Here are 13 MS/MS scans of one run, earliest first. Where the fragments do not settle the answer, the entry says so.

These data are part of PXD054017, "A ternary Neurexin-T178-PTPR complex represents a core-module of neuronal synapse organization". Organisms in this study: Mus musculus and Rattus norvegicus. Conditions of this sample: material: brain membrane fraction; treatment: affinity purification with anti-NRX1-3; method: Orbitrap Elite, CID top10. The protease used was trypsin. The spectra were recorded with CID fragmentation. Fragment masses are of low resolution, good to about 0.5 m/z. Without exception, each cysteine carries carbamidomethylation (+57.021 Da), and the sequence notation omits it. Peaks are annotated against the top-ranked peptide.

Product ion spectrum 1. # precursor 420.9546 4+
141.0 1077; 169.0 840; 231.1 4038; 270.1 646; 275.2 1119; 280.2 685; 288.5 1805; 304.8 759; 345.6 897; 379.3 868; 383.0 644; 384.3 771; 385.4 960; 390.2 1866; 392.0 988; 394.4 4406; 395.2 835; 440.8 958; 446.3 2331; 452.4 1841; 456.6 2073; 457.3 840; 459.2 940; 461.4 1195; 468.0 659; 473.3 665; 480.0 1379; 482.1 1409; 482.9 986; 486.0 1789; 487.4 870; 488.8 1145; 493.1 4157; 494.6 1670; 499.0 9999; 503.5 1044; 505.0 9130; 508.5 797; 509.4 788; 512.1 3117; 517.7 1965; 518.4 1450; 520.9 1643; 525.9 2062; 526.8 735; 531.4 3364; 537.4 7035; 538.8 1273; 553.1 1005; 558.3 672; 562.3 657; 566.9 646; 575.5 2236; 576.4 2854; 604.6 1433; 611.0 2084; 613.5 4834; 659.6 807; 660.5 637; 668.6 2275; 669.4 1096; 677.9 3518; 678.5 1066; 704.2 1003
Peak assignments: 275.2: y2 +KK; 461.4: y4 +GE; 231.1: y4^2; 576.4: y5 +N(deam); 456.6: y8^2 +HQA; 520.9: y9^2 +Q; 613.5: y11^2 +GQ; 677.9: y12^2 +E; 505.0: y14^3 +GT; 537.4: y15^3 +P; 169.0: b2 +AP; 385.4: b8^2; 517.7: b10^2 +HQ; 611.0: b12^2 +AN(deam); 558.3: y5-18; 141.0: a2
Best hit: APGTEGQQHQAN(deam)GEKK (95%)
Modified residues: deamidation on N12
Mass error: +1.8 ppm
Bond coverage: 10 of 15
Protein's organism: Mus musculus
Residues whose order the peaks leave open: G3-T4, G6-Q7, H9-Q10, G13-E14

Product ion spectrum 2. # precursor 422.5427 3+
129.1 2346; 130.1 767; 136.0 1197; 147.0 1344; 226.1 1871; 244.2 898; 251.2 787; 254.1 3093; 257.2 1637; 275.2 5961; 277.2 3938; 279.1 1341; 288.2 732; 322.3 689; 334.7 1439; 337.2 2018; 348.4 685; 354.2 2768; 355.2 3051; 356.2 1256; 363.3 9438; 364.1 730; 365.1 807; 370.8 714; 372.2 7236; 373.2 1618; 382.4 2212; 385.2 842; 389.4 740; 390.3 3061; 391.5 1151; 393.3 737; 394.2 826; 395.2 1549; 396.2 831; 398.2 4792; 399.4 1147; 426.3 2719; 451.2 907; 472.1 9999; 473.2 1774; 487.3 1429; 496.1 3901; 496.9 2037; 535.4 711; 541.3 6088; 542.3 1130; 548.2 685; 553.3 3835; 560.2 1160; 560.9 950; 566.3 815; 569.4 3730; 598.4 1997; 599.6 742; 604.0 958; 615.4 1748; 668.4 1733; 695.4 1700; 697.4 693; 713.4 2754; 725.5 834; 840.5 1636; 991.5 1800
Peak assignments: 147.0: y1 +K; 275.2: y2 +K; 390.3: y3 +D; 553.3: y4 +Y; 277.2: y4^2; 668.4: y5 +D; 334.7: y5^2; 363.3: y6^2 +G; 840.5: y7 +N(deam); 370.8: y10^3 +PTA; 254.1: b2 +RP; 355.2: b3 +T; 426.3: b4 +A; 541.3: b5 +N(deam); 598.4: b6 +G; 713.4: b7 +D; 991.5: b9 +YD; 496.1: b9^2; 560.2: b10^2 +K; 257.2: y2-18; 372.2: y3-18; 535.4: y4-18; 354.2: y6-18^2; 337.2: b3-18; 695.4: b7-18; 348.4: b7-18^2; 487.3: b9-18^2; 398.2: a4; 129.1: a1 or y1-18; 136.0: immonium Y; 542.3: b5 isotope
Best hit: RPTAN(deam)GDYDKK (99%)
Modified residues: deamidation on N5
Mass error: +1.2 ppm
Bond coverage: 10 of 10
Protein's organism: Mus musculus
Residues whose order the peaks leave open: none

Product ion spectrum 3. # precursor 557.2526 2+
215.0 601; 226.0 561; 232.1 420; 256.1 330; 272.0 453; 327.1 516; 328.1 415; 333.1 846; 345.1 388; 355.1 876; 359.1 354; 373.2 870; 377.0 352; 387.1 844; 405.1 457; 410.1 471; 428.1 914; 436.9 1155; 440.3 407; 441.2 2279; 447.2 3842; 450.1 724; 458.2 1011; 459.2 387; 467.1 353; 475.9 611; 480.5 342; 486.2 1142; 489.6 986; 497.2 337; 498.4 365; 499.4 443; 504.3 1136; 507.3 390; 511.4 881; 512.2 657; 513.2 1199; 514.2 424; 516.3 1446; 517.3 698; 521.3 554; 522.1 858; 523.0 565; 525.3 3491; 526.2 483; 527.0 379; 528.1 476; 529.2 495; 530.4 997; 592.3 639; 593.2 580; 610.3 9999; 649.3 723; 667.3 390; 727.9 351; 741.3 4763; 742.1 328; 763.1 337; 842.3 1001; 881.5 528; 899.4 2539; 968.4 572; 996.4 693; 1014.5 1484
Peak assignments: 232.1: y2 +GR; 333.1: y3 +T; 447.2: y4 +N; 610.3: y5 +Y; 741.3: y6 +M; 842.3: y7 +T; 899.4: y8 +G; 1014.5: y9 +S(fo); 272.0: b3 +VS(fo)G; 373.2: b4 +T; 504.3: b5 +M; 667.3: b6 +Y; 592.3: y5-18; 441.2: y8-18^2; 996.4: y9-18; 355.1: b4-18; 486.2: b5-18; 649.3: b6-18; 345.1: a4; 742.1: y6 isotope
Best hit: VS(fo)GTMYNTGR (75%) or (fo)-VSGTMYNTGR (15%)
These differ only in where the modification sits.

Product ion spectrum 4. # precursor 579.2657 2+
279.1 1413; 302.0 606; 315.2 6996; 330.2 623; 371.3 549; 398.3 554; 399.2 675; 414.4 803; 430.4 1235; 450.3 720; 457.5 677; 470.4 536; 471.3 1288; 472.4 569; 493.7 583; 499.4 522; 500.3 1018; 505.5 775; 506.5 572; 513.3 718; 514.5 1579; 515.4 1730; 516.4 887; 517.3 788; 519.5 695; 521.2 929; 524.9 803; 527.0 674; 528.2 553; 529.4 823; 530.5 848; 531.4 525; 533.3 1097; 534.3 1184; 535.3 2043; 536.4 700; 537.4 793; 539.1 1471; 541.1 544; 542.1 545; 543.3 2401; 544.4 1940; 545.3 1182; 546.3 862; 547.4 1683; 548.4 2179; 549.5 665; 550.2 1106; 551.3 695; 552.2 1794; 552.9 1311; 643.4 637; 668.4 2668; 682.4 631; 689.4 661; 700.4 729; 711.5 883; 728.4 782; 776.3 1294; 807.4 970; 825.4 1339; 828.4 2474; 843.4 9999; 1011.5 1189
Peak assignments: 315.2: y3 +PAK; 430.4: y4 +D; 668.4: y6 +TH; 828.4: y7 +C; 330.2: b3 +(fo)-TSL; 728.4: b6 +CTH; 843.4: b7 +D; 1011.5: b9 +PA; 825.4: b7-18; 700.4: a6
Best hit: (fo)-TSLCTHDPAK (75%) or T(fo)SLCTHDPAK (10%) or TS(fo)LCTHDPAK (5%)
These differ only in where the modification sits.

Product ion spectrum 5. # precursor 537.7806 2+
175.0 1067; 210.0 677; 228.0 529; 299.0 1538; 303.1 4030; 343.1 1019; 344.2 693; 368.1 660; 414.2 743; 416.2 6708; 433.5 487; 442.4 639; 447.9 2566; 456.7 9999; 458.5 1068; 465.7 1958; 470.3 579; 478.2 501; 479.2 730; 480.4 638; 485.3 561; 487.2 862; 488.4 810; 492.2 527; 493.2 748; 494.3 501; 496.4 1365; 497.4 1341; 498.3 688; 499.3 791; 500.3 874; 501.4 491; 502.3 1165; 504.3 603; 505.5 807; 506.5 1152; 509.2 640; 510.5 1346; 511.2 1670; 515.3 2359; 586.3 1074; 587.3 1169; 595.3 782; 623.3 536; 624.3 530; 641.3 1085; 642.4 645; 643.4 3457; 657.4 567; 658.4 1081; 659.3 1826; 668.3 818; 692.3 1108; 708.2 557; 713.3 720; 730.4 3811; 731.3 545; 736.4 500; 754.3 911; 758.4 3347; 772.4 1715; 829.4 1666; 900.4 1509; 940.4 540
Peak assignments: 175.0: y1 +R; 303.1: y2 +Q; 416.2: y3 +L; 515.3: y4 +V; 643.4: y5 +Q; 758.4: y6 +S(fo); 829.4: y7 +A; 465.7: y8^2 +T; 509.2: y9^2 +S; 659.3: b7; 772.4: b8 +L; 900.4: b9 +Q; 456.7: y8-18^2; 228.0: b3-18; 299.0: b4-18; 414.2: b5-18; 641.3: b7-18; 754.3: b8-18
Best hit: GSTAS(fo)QVLQR (85%)
Modified residues: formylation on S5
Mass error: +0.1 ppm
Bond coverage: 9 of 9
Residues whose order the peaks leave open: none

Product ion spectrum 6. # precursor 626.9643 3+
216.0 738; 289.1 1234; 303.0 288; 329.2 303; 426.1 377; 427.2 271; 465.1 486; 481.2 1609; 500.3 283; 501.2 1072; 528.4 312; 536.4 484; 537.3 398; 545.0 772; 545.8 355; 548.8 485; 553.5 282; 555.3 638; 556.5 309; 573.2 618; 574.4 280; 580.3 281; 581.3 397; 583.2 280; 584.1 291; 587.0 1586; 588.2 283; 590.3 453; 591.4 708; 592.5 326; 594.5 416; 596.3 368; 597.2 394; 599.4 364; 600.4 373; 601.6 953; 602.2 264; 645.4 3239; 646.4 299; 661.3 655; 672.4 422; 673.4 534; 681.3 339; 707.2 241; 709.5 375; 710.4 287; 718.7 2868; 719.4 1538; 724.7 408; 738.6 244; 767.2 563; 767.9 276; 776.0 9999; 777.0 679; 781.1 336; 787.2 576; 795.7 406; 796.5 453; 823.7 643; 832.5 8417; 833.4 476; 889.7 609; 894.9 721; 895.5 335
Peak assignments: 289.1: y2 +NR; 501.2: y4 +PN(deam); 661.3: y5 +C; 481.2: y8^2 +GKD; 601.6: y10^2 +LQ; 645.4: y11^2 +S; 718.7: y12^2 +F; 832.5: y14^2 +IN; 216.0: b2 +TN; 329.2: b3 +I; 590.3: b5 +NF; 776.0: y13^2 or y6
Best hit: TNINFSLQGKDCPN(deam)NR (90%) or TNINFSLQGKDCPNN(deam)R (5%)
These differ only in where the modification sits.
Modified residues: deamidation on N14
Mass error: +1.1 ppm
Bond coverage: 9 of 15
Residues whose order the peaks leave open: T1-N2, L7-Q8, G9-D11, P13-N14, N15-R16

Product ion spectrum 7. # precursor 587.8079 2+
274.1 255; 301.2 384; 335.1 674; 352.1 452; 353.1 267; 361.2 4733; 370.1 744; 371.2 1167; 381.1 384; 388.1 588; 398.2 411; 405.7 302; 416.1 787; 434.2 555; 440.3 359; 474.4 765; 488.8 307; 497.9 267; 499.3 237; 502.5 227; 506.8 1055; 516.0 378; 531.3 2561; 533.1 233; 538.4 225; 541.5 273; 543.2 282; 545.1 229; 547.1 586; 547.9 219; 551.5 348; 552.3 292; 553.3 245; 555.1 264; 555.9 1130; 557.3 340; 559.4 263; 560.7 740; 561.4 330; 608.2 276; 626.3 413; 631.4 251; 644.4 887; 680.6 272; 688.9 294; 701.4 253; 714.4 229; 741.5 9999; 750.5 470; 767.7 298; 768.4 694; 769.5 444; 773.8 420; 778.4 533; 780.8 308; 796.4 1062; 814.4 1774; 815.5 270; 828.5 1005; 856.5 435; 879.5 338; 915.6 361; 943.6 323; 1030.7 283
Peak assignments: 274.1: y2 +VR; 361.2: y3 +S; 474.4: y4 +I; 531.3: y5 +G; 644.4: y6 +L; 741.5: y7 +P; 371.2: y7^2; 856.5: y8 +S(fo); 943.6: y9 +S; 1030.7: y10 +S; 434.2: b5; 701.4: b8 +PLG; 814.4: b9 +I; 506.8: y10-18^2; 301.2: b4-18; 416.1: b5-18; 796.4: b9-18; 815.5: b9 isotope
Best hit: GSSSS(fo)PLGISVR (60%) or GSS(fo)SSPLGISVR (15%) or GSSS(fo)SPLGISVR (10%)
These differ only in where the modification sits.

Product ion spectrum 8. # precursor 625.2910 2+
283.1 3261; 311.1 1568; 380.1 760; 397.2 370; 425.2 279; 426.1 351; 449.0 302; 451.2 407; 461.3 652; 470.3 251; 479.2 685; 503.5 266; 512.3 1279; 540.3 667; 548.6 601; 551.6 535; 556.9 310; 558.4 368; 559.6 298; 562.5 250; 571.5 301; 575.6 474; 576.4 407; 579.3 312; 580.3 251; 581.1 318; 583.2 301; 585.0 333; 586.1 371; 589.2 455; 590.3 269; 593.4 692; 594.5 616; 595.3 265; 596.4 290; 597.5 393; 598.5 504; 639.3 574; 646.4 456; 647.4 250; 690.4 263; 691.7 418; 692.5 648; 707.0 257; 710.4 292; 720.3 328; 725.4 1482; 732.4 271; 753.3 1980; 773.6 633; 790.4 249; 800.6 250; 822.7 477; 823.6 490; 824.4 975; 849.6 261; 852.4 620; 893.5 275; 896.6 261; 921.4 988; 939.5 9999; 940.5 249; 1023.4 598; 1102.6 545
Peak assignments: 425.2: y3 +YS(fo)K; 540.3: y4 +D; 639.3: y5 +V; 753.3: y6 +N; 852.4: y7 +V; 939.5: y8 +S; 1102.6: y9 +Y; 311.1: b2 +FY; 710.4: b6; 921.4: y8-18; 380.1: b3-18; 479.2: b4-18; 283.1: a2; 940.5: y8 isotope
Best hit: FYSVNVDYS(fo)K (85%)
Modified residues: formylation on S9
Mass error: +0.9 ppm
Bond coverage: 7 of 9
Residues whose order the peaks leave open: Y8-K10

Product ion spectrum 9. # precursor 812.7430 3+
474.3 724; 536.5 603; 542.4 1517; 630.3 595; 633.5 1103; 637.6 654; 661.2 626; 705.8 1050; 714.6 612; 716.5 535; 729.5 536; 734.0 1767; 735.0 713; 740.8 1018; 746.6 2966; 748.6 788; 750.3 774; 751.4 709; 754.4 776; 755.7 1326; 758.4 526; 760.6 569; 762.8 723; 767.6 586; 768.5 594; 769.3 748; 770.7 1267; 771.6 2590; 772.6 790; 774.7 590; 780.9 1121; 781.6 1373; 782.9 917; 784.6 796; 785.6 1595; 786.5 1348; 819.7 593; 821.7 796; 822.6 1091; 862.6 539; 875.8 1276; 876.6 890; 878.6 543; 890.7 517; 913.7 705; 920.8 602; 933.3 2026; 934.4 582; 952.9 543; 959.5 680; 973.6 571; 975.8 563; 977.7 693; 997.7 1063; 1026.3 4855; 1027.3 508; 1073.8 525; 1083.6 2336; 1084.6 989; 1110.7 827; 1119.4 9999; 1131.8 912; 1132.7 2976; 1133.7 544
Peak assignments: 633.5: y5; 1083.6: y9; 542.4: y9^2; 705.8: y12^2 +TLI; 755.7: y13^2 +V; 819.7: y14^2 +Q; 875.8: y15^2 +L; 933.3: y16^2 +N; 997.7: y17^2 +E; 1026.3: y18^2 +G; 1119.4: y19^2 +W; 1131.8: b20^2; 746.6: y19^3 or y13-18^2; 1084.6: y9 isotope
Best hit: AQWGENLQVTLIPTHDTEVT(fo)R (55%) or AQWGENLQVTLIPTHDT(fo)EVTR (25%)
These differ only in where the modification sits.

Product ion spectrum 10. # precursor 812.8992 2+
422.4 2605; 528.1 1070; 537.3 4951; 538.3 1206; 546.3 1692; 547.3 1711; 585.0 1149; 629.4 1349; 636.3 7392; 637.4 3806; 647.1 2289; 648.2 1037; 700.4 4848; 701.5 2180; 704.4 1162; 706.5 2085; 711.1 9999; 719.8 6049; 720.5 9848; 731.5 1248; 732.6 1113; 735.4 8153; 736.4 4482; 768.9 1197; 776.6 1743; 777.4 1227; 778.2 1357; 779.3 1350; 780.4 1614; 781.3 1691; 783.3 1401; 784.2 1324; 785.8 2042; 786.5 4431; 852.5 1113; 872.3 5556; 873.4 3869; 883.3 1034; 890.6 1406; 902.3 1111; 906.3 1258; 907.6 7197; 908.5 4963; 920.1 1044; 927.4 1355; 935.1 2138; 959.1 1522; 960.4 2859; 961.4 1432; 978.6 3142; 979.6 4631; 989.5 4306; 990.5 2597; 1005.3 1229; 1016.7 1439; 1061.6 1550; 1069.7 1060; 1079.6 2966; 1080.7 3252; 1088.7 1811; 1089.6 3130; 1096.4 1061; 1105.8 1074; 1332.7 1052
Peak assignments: 422.4: y4; 537.3: y5 +D; 636.3: y6 +V; 735.4: y7 +V; 907.6: y9 +TA; 978.6: y10 +A; 1079.6: y11 +T; 719.8: y14^2 +PDF; 546.3: b5; 989.5: b10; 1088.7: b11 +V; 1061.6: y11-18; 629.4: b6-18; 700.4: b7-18; 538.3: y5 isotope; 637.4: y6 isotope; 701.5: b7-18 isotope; 736.4: y7 isotope; 908.5: y9 isotope; 990.5: b10 isotope
Best hit: S(fo)APDFTATAVVDGAFK (45%) or (fo)-SAPDFTATAVVDGAFK (40%)
These differ only in where the modification sits.
Protein's organism: Mus musculus

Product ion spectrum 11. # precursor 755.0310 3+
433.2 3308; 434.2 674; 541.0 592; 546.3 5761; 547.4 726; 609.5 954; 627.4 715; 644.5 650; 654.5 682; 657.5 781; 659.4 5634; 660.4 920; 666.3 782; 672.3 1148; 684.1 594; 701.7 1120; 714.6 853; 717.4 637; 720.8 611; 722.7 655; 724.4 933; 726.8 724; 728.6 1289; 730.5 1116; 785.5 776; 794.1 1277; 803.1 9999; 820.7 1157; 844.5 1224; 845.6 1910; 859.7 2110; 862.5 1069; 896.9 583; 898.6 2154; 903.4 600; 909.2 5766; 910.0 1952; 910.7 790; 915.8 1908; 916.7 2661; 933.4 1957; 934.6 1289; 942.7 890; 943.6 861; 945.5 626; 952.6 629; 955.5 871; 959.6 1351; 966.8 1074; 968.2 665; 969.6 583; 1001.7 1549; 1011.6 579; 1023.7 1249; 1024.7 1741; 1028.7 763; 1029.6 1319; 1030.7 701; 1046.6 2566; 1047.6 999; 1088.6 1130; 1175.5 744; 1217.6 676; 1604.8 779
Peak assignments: 433.2: y4; 546.3: y5 +I; 659.4: y6 +I; 730.5: y7 +A; 844.5: y8 +N; 959.6: y9 +S(fo); 1088.6: y10 +E; 1217.6: y11 +E; 609.5: y11^2; 1001.7: y19^2; 862.5: b8; 933.4: b9 +A; 1046.6: b10 +I; 1175.5: b11 +E; 1604.8: b15; 803.1: b15^2; 859.7: b16^2 +I; 915.8: b17^2 +I; 794.1: b15-18^2; 701.7: y13^2 or b13-18^2; 434.2: y4 isotope; 547.4: y5 isotope; 660.4: y6 isotope; 934.6: b9 isotope; 1047.6: b10 isotope
Best hit: FNVGTDDIAIEES(fo)NAIINDGK (90%)
Modified residues: formylation on S13
Mass error: +2.6 ppm
Bond coverage: 11 of 20
Residues whose order the peaks leave open: F1-N2, V3-I8, N18-K21

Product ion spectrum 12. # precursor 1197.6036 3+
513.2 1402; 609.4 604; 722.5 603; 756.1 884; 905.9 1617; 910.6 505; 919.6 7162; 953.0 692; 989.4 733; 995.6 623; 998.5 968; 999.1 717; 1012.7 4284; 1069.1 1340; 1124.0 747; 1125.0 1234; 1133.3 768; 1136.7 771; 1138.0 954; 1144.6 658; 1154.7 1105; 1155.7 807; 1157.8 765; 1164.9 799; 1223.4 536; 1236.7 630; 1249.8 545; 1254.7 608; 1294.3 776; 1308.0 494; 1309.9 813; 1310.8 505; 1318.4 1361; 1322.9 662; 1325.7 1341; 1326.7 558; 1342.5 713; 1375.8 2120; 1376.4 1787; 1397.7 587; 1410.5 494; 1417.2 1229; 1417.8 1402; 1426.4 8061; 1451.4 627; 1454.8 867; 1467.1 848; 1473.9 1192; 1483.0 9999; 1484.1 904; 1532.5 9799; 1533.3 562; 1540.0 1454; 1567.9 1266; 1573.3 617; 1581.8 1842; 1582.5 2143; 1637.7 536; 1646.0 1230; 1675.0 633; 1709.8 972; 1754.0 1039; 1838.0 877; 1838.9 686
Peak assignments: 513.2: y5; 1154.7: y12; 1397.7: y14 +DK; 1838.0: y18; 919.6: y18^2; 1012.7: y19^2 +W; 1069.1: y20^2 +L; 1133.3: y21^2 +Q; 1318.4: y24^2 +QEL; 1375.8: y25^2 +D; 1426.4: y26^2 +T; 1483.0: y27^2 +L; 1532.5: y28^2 +V; 1581.8: y29^2 +V; 1646.0: y30^2 +Q; 1709.8: y32^2 +GA; 1567.9: b15; 1754.0: b16 +W; 1540.0: b29^2; 1136.7: y12-18; 910.6: y18-18^2; 1417.2: y26-18^2; 1473.9: y27-18^2; 722.5: b8-18; 756.1: y21^3 or y15^2; 1454.8: b14 or b27^2; 1155.7: y12 isotope; 1838.9: y18 isotope
Best hit: TAGAQVVLTDQELQLWPS(fo)DLDKPSASEGLPPGSR (70%) or TAGAQVVLTDQELQLWPSDLDKPSAS(fo)EGLPPGSR (10%)
These differ only in where the modification sits.
Protein's organism: Mus musculus

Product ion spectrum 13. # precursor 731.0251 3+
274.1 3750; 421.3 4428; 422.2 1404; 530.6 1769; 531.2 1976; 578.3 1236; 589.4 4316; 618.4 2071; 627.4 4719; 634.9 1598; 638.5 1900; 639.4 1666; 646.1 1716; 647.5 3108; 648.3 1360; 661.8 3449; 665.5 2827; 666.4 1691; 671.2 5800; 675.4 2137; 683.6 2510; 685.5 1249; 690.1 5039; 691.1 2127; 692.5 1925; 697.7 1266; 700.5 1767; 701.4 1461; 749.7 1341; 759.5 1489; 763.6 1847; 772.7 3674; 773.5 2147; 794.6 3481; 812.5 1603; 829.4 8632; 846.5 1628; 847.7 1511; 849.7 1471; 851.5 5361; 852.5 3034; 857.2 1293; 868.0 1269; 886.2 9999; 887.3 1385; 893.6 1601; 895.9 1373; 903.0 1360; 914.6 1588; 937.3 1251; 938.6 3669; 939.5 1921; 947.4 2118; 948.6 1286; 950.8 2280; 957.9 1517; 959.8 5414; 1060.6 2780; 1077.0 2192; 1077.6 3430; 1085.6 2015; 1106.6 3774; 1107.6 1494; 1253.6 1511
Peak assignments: 274.1: y3 +PSA; 421.3: y4 +F; 647.5: y6 +LI; 794.6: y7 +F; 851.5: y8 +G; 938.6: y9 +S; 1085.6: y10 +F; 692.5: b6; 763.6: b7 +A; 1106.6: b10 +DS(fo)I; 1253.6: b11 +F; 627.4: b11^2; 671.2: b12^2 +S; 772.7: b14^2 +GF; 829.4: b15^2 +L; 886.2: b16^2 +I; 959.8: b17^2 +F; 675.4: b6-17; 618.4: b11-18^2; 661.8: b12-18^2; 422.2: y4 isotope; 648.3: y6 isotope; 852.5: y8 isotope; 939.5: y9 isotope; 1107.6: b10 isotope
Best hit: IYQGTEADS(fo)IFSGFLIFPSA (30%)